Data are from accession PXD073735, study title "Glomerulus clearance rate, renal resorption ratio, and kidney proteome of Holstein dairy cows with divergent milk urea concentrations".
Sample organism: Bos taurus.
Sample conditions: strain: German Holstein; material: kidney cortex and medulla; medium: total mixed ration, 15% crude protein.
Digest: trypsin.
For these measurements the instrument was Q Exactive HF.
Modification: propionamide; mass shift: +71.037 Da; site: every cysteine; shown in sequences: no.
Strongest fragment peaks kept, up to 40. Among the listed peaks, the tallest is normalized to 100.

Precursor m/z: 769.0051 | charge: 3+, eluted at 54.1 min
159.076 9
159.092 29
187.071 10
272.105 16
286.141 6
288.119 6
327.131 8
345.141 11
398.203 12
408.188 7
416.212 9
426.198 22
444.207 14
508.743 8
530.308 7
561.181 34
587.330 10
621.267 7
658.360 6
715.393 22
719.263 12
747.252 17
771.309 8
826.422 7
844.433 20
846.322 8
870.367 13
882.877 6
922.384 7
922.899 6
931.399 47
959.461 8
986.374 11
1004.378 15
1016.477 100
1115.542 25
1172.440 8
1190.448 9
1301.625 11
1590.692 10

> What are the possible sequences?
VGTGEPCCDWVGDEGAGHFVK
ID confidence: 0.99
Close rivals: none found

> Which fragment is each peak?
1016.477 is y10 | 931.399 is y16 2+ | 561.181 is internal PCCD | 159.092 is imm(W) | 1115.542 is y11 | 715.393 is y7 | 426.198 is b5-H2O | 844.433 is y8 | 747.252 is internal PCCDW | 272.105 is internal PC | 1004.378 is b9 | 444.207 is b5 | 986.374 is b9-H2O | 345.141 is internal GTGE | 1301.625 is y12 | 587.330 is y5 | 1590.692 is y14 | 187.071 is internal GE | 1190.448 is b10 | 159.076 is internal GT | 416.212 is a5 | 846.322 is internal PCCDWV | 508.743 is y10 2+ | 959.461 is y9 | 1172.440 is b10-H2O | 826.422 is y8-H2O | 922.384 is y16-H2O 2+ | 530.308 is y4 | 658.360 is y6 | 882.877 is y15 2+ | 288.119 is internal TGE | 922.899 is y16-NH3 2+

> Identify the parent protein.
6-phosphogluconate dehydrogenase, decarboxylating (PGD, A0A3S5ZPM3), residues 240 to 260.

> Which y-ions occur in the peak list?
y4, y5, y6, y7, y8, y9, y10, y11, y12, y14, y15 and y16.

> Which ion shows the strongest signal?
m/z 1016.477 corresponds to y10, i.e. the last 10 residues (GDEGAGHFVK), charge 1+.

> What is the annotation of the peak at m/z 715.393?
The peak at m/z 715.393 is assigned to y7, which represents the last 7 residues (GAGHFVK), charge 1+.